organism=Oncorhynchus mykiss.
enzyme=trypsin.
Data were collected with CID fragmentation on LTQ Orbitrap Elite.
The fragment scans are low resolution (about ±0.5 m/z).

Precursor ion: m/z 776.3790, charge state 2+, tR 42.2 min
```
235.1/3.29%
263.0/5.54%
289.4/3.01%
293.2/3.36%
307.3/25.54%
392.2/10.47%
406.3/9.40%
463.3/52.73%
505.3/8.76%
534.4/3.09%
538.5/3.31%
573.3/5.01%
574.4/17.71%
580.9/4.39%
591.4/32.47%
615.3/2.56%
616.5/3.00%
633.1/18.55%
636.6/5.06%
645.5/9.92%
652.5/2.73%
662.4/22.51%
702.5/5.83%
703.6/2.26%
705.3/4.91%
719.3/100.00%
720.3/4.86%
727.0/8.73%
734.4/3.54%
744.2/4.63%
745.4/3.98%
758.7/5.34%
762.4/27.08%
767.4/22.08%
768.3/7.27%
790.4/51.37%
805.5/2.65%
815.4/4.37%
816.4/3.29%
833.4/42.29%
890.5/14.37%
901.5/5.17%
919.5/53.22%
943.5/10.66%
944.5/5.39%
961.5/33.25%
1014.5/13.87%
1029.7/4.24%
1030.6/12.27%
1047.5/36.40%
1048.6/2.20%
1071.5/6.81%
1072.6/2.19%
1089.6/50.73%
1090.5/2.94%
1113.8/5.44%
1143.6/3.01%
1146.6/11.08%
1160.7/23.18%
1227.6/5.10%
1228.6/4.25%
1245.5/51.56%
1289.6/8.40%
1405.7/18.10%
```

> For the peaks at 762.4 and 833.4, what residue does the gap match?
The two peaks differ by 71.0; this matches alanine (A), residue mass 71.0.

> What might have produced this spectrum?
VYELQEAGAQGVC(cam)K
Confidence: near certain
Lower-ranked matches: nothing close

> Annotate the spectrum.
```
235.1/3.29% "a2"
263.0/5.54% "n/a"
289.4/3.01% "n/a"
293.2/3.36% "n/a"
307.3/25.54% "y2"
392.2/10.47% "b3"
406.3/9.40% "y3"
463.3/52.73% "y4"
505.3/8.76% "b4"
534.4/3.09% "n/a"
538.5/3.31% "n/a"
573.3/5.01% "y5-H2O"
574.4/17.71% "y5-NH3"
580.9/4.39% "y11++"
591.4/32.47% "y5"
615.3/2.56% "b5-H2O"
616.5/3.00% "b5-NH3"
633.1/18.55% "n/a"
636.6/5.06% "n/a"
645.5/9.92% "y12++"
652.5/2.73% "n/a"
662.4/22.51% "y6"
702.5/5.83% "y7-NH3"
703.6/2.26% "y7-NH3 13C"
705.3/4.91% "n/a"
719.3/100.00% "y7"
720.3/4.86% "y7 13C"
727.0/8.73% "y13++"
734.4/3.54% "a6"
744.2/4.63% "n/a"
745.4/3.98% "n/a"
758.7/5.34% "n/a"
762.4/27.08% "b6"
767.4/22.08% "precursor-H2O++"
768.3/7.27% "n/a"
790.4/51.37% "y8"
805.5/2.65% "a7"
815.4/4.37% "b7-H2O"
816.4/3.29% "n/a"
833.4/42.29% "b7"
890.5/14.37% "b8"
901.5/5.17% "y9-H2O"
919.5/53.22% "y9"
943.5/10.66% "b9-H2O"
944.5/5.39% "n/a"
961.5/33.25% "b9"
1014.5/13.87% "n/a"
1029.7/4.24% "n/a"
1030.6/12.27% "y10-NH3"
1047.5/36.40% "y10"
1048.6/2.20% "y10 13C"
1071.5/6.81% "b10-H2O"
1072.6/2.19% "n/a"
1089.6/50.73% "b10"
1090.5/2.94% "b10 13C"
1113.8/5.44% "n/a"
1143.6/3.01% "y11-NH3"
1146.6/11.08% "b11"
1160.7/23.18% "y11"
1227.6/5.10% "b12-H2O"
1228.6/4.25% "n/a"
1245.5/51.56% "b12"
1289.6/8.40% "y12"
1405.7/18.10% "b13"
```

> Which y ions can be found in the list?
y2, y3, y4, y5, y6, y7, y8, y9, y10, y11, y12 and y13.